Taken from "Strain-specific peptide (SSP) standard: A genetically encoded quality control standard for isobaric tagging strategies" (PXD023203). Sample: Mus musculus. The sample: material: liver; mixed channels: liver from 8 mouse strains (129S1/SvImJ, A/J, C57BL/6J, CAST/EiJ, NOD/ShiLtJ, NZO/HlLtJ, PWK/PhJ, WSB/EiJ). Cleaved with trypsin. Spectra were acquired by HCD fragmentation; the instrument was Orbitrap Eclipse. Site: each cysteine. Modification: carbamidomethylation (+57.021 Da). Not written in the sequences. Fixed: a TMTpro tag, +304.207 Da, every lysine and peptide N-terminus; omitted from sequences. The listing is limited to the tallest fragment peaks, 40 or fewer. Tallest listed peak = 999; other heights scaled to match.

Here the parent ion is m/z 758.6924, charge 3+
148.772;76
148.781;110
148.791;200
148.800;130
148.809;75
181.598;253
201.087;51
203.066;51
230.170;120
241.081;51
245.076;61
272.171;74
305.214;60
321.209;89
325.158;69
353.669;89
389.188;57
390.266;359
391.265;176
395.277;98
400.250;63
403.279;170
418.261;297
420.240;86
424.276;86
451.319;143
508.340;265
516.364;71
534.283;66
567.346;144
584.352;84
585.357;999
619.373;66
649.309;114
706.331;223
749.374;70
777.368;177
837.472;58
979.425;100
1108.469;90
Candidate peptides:
* DNDGASDEAEEGGSQGK (confidence 99%)
Elemental formula: C78[13C]14H146N22[15N]4O40
Calculated monoisotopic mass: 2273.0541 Da
Error: +0.6 ppm
Explained intensity: 27%
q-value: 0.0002
Protein match: Protein phosphatase 1B (Ppm1b, Q99NF7)
Position in protein: 375-391
Protein's organism: Mus musculus
Measured neutral mass: 2273.055 Da
Peak labels:
y1 +K: 451.319
y2 +G: 508.340
y6: 837.472
b1 +D: 420.240
b2 +N: 534.283
b3 +D: 649.309
b4 +G: 706.331
b5 +A: 777.368
b7 +SD: 979.425
b8 +E: 1108.469
y3-NH3: 619.373
a5: 749.374
whole tag: 305.214